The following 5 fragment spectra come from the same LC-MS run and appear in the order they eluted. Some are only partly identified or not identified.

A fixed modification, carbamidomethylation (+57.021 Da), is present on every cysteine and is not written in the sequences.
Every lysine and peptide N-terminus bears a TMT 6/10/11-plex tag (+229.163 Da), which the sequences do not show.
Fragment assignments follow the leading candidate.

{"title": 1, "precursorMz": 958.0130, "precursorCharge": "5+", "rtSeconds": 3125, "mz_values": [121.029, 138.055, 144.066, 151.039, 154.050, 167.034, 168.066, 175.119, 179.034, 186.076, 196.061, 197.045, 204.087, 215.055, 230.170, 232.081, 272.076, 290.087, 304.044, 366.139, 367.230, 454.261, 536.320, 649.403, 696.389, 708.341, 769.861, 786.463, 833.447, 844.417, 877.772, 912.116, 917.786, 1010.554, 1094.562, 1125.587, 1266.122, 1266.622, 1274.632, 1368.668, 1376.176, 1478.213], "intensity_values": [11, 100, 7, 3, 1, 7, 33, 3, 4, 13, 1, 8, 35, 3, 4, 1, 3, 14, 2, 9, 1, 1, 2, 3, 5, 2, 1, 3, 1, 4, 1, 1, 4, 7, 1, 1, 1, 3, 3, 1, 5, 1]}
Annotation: 138.06 HexNAc fragment | 144.07 HexNAc fragment | 168.07 HexNAc-2H2O | 175.12 y1 | 186.08 HexNAc-H2O | 204.09 HexNAc | 230.17 whole tag | 366.14 HexHexNAc | 367.23 b1 | 454.26 b2 | 536.32 y4 | 649.40 y5 | 696.39 b4 | 769.86 b11^2+ | 786.46 y6 | 833.45 b5 | 917.79 Y1^3+ | 1010.55 y8 | 1094.56 b7 | 1125.59 y9 | 1274.63 Y0^2+ | 1376.18 Y1^2+
Proposed peptide: HSIEHFNNNTDHSHLFTLR carrying about 2238 Da of N-glycan of unsettled composition [probable, 90%]

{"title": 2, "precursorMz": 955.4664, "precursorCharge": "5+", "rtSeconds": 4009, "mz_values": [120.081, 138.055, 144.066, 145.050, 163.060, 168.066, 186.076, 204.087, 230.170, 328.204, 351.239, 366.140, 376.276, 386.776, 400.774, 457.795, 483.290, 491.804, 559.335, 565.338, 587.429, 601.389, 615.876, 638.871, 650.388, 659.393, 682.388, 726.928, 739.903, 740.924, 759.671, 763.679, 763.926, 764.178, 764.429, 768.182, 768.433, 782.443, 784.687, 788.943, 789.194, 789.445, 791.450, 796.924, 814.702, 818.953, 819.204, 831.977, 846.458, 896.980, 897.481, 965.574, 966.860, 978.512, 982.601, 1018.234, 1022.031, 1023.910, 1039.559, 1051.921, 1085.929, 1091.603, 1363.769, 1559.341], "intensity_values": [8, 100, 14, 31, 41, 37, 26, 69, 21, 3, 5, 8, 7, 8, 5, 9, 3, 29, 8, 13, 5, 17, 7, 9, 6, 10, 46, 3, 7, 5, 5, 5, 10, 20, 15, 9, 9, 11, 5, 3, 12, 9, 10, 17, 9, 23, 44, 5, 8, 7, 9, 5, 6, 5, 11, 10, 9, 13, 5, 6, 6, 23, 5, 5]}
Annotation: nothing assigned
Proposed peptide: unassigned

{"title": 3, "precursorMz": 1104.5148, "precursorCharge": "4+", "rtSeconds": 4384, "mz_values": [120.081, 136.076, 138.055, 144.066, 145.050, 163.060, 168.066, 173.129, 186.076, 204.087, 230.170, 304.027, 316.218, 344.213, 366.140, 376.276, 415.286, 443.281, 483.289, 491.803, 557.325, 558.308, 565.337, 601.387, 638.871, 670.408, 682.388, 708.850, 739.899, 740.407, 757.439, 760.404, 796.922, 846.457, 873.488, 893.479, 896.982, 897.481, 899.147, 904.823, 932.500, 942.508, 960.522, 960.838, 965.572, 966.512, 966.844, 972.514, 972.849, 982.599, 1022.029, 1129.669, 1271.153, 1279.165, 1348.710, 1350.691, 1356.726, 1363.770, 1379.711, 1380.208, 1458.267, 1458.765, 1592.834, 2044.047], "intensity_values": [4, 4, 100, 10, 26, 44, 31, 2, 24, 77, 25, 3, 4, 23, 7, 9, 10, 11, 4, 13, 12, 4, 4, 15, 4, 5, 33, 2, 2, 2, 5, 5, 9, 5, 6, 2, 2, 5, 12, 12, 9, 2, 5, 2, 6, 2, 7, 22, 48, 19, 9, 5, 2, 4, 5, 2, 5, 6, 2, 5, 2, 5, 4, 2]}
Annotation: 120.08 immonium F | 136.08 immonium Y | 138.06 HexNAc fragment | 144.07 HexNAc fragment | 168.07 HexNAc-2H2O | 186.08 HexNAc-H2O | 204.09 HexNAc | 230.17 whole tag | 316.22 a1 | 344.21 b1 | 366.14 HexHexNAc | 376.28 y1 | 415.29 a2 | 443.28 b2 | 483.29 y6-17^2+ | 491.80 y6^2+ | 557.33 b3 | 565.34 y7^2+ | 601.39 y3 | 638.87 y8^2+ | 670.41 b4 | 682.39 y9^2+ | 739.90 y10^2+ | 740.41 b5-17 | 757.44 b5 | 796.92 y11^2+ | 846.46 y12^2+ | 896.98 y13^2+ | 904.82 Y0^3+ | 965.57 y6-17 | 972.51 Y1^3+ | 972.85 Y1^3+ 13C | 982.60 y6 | 1022.03 y15^2+ | 1129.67 y7 | 1356.73 Y0^2+ | 1363.77 y9 | 1458.27 Y1^2+ | 1458.77 Y1^2+ 13C | 1592.83 y11
Proposed peptide: NVNISYTVNDSFFPQRPQK, carrying an N-glycan of composition HexNAc2Hex8 (+1702.581 Da) at an undetermined site [probable, 90%]

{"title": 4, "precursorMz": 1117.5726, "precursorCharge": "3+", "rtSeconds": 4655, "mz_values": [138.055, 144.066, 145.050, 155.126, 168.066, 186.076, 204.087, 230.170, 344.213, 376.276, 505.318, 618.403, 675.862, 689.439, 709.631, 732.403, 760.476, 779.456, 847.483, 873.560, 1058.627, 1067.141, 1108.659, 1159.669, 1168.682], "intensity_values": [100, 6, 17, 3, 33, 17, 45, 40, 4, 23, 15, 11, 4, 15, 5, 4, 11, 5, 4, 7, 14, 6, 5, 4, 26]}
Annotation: 138.06 HexNAc fragment | 144.07 HexNAc fragment | 168.07 HexNAc-2H2O | 186.08 HexNAc-H2O | 204.09 HexNAc | 230.17 whole tag | 344.21 b1 | 376.28 y1 | 505.32 y2 | 618.40 y3 | 689.44 y4 | 760.48 y5 | 779.46 Y1^3+ | 873.56 y6 | 1067.14 Y0^2+ | 1168.68 Y1^2+
Proposed peptide: N[Glycan:HexNAc2Hex5]STKEEILAALEK isolated at M+1 [probable, 90%]
Modified residues: an N-glycan of composition HexNAc2Hex5 on N1
Calculated monoisotopic mass: 3348.6890 Da
Matched intensity: 86%
Residues the ladder does not order: S2-I7

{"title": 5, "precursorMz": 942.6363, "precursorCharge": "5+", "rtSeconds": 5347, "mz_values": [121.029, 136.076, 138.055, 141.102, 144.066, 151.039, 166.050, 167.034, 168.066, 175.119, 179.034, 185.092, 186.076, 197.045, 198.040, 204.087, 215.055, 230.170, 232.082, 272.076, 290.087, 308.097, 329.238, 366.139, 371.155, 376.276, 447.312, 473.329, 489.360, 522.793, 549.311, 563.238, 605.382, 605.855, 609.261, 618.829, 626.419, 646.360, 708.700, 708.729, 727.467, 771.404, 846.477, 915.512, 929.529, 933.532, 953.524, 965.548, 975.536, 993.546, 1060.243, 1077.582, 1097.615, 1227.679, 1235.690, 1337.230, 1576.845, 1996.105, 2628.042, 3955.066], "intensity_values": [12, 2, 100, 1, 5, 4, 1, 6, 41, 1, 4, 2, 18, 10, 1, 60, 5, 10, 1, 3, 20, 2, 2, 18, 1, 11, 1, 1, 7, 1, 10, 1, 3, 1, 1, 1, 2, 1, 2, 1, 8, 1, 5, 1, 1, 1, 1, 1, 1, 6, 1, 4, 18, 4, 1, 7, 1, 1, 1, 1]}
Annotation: 138.06 HexNAc fragment | 144.07 HexNAc fragment | 168.07 HexNAc-2H2O | 185.09 internal PS | 186.08 HexNAc-H2O | 204.09 HexNAc | 230.17 whole tag | 290.09 NeuGc-H2O | 308.10 NeuGc | 329.24 b1 | 366.14 HexHexNAc | 371.16 internal PASD | 376.28 y1 | 489.36 y2 | 549.31 y8^2+ | 605.86 y9^2+ | 609.26 internal PASDTH | 626.42 y3 | 727.47 y4 | 929.53 y6 | 1097.62 y8 | 1235.69 Y0^2+ | 1337.23 Y1^2+
Proposed peptide: VN[Glycan:HexNAc4Hex5NeuGc2]LSFPSAQSLPASDTHLK isolated at M+2 [probable, 90%]
Modified residues: an N-glycan of composition HexNAc4Hex5NeuGc2 on N2
Calculated monoisotopic mass: 4706.1256 Da
Matched intensity: 78%
Residues the ladder does not order: N2-S10, P12-A13, S14-D15

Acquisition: Source organism: Mus musculus. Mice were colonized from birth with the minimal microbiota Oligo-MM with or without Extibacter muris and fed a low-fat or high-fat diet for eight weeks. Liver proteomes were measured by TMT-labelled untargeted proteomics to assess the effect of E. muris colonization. Sample details: material: liver. For digestion, trypsin was used. MS used: Q Exactive HF.